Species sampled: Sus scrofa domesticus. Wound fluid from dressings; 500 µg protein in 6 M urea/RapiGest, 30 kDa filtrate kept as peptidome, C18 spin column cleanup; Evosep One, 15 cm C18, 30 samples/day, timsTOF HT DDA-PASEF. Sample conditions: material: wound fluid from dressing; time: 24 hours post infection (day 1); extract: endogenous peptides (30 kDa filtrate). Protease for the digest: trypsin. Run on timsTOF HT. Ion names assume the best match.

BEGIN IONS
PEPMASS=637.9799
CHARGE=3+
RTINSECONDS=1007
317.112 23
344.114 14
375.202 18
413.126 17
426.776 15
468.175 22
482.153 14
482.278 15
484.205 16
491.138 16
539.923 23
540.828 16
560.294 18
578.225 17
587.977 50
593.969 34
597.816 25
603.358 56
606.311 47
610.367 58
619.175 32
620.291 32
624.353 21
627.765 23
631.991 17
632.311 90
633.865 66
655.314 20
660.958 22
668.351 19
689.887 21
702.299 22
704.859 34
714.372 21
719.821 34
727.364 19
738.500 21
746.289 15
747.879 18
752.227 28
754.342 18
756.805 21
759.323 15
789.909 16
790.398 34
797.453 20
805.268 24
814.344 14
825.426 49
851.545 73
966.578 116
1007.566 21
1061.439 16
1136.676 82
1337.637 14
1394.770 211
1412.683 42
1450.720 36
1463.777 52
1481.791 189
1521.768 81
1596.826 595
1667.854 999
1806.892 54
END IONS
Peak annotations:
- 610.367: y6+
- 851.545: y8+ +LK
- 966.578: y9+ +D
- 1136.676: y11+ +GL
- 1394.770: y13+ +EE
- 1481.791: y14+ +S
- 1596.826: y15+ +D
- 1667.854: y16+ +A
- 624.353: y12-H2O++
- 1463.777: y14-H2O+
- 789.909: y15-H2O++
- 790.398: y15-NH3++
- 825.426: y16-H2O++
- 413.126: b4-H2O+
- 632.311: p-NH3+++
Candidate peptides:
  DEADSEEGLDLKGGHVIK	highly likely, 90%
Mods: none | Calculated monoisotopic mass: 1910.9222 Da | Error: -2.2 ppm | Bond coverage: 8 of 17 | Termini: one end was not made by the enzyme | Residues the ladder does not order: D1-E2, G8-L9, L11-K12, G13-K18